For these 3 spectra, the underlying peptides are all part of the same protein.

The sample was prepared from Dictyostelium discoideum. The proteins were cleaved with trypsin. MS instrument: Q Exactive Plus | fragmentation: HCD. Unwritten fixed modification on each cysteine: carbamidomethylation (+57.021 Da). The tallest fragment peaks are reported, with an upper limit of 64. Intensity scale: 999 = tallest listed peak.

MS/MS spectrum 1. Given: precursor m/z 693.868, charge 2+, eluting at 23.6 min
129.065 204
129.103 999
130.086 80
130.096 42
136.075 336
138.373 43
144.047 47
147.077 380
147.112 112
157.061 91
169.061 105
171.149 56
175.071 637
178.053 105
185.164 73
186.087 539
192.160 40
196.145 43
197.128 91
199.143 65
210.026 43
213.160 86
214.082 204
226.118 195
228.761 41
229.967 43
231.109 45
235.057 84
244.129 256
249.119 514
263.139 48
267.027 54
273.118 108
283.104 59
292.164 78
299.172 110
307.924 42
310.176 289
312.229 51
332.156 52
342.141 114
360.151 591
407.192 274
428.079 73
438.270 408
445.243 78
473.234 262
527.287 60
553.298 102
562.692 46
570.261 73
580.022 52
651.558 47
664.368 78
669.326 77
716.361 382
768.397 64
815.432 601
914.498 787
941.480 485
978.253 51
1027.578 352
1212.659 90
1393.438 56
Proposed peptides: {"SSGQIVVYDKYK": "high"}
Explained peaks: y1-H2O at 129.103, y1-NH3 at 130.086, imm(Y) at 136.075, a2 at 147.077, y1 at 147.112, b2-H2O at 157.061, VV-CO internal at 171.149, b2 at 175.071, IV-CO internal at 185.164, GQ internal at 186.087, VV internal at 199.143, IV internal at 213.160, b3-H2O at 214.082, DK internal at 244.129, VY internal at 263.139, SGQ internal at 273.118, y2-H2O at 292.164, GQI internal at 299.172, y2 at 310.176, IVV internal at 312.229, a4 at 332.156, b4-H2O at 342.141, b4 at 360.151, YDK internal at 407.192, y3 at 438.270, a5 at 445.243, b5 at 473.234, y4 at 553.298, y5 at 716.361, y6 at 815.432, y7 at 914.498, y8 at 1027.578, y10 at 1212.659

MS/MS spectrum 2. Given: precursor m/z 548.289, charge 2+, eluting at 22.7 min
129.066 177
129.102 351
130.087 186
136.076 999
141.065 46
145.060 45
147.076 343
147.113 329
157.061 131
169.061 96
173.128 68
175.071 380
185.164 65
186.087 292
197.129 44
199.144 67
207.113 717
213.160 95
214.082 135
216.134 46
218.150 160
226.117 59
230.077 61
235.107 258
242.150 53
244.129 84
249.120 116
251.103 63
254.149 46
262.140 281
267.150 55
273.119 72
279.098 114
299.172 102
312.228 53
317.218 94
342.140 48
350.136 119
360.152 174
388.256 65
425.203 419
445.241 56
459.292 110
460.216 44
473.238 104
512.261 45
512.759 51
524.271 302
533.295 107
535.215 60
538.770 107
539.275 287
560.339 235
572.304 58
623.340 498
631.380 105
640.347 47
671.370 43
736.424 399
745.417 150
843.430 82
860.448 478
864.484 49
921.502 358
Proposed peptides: {"SSGQIVVYDK": "high"}
Explained peaks: y1-H2O at 129.102, y1-NH3 at 130.087, imm(Y) at 136.076, SG internal at 145.060, a2 at 147.076, y1 at 147.113, b2-H2O at 157.061, b2 at 175.071, IV-CO internal at 185.164, GQ internal at 186.087, VV internal at 199.144, IV internal at 213.160, b3-H2O at 214.082, QI internal at 242.150, y2-H2O at 244.129, YD-CO internal at 251.103, y2 at 262.140, SGQ internal at 273.119, YD internal at 279.098, GQI internal at 299.172, IVV internal at 312.228, b4-H2O at 342.140, b4 at 360.152, y3 at 425.203, a5 at 445.241, b5 at 473.238, y4 at 524.271, b6 at 572.304, y5 at 623.340, b7 at 671.370, y6 at 736.424, y7 at 864.484, y8 at 921.502

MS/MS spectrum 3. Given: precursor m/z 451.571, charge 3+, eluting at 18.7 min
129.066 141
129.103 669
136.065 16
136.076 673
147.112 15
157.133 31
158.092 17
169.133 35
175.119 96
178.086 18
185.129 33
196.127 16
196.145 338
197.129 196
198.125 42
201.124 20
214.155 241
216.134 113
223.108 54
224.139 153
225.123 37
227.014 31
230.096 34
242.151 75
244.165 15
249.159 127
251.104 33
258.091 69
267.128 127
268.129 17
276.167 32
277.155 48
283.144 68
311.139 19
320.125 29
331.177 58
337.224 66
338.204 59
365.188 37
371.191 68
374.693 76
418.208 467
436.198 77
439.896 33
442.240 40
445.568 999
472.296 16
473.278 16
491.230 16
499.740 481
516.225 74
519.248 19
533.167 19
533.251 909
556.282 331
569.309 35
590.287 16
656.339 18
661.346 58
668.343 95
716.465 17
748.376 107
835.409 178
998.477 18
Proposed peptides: {"QILYSSKPCTR": "high"}
Explained peaks: imm(Y) at 136.076, y1-NH3 at 158.092, y1 at 175.119, SK-H2O internal at 198.125, a2 at 214.155, SK internal at 216.134, YS-CO internal at 223.108, b2-H2O at 224.139, b2-NH3 at 225.123, PC-CO internal at 230.096, b2 at 242.151, LY-CO internal at 249.159, YS internal at 251.104, PC internal at 258.091, y4++ at 267.128, y2 at 276.167, LY internal at 277.155, y5++ at 331.177, b3-H2O at 337.224, b3-NH3 at 338.204, y9+++ at 371.191, y6++ at 374.693, y7++ at 418.208, y3 at 436.198, p-H2O+++ at 445.568, y8-NH3++ at 491.230, y8++ at 499.740, y4-NH3 at 516.225, y4 at 533.251, y9++ at 556.282, y5 at 661.346, y6 at 748.376, y7 at 835.409, y8 at 998.477

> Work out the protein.
Comitin (comA, Q03380).

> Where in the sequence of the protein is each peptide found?
SSGQIVVYDK (104-113), SSGQIVVYDKYK (104-115), QILYSSKPCTR (116-126).

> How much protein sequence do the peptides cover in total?
They account for 23 of the protein's 185 residues (12%).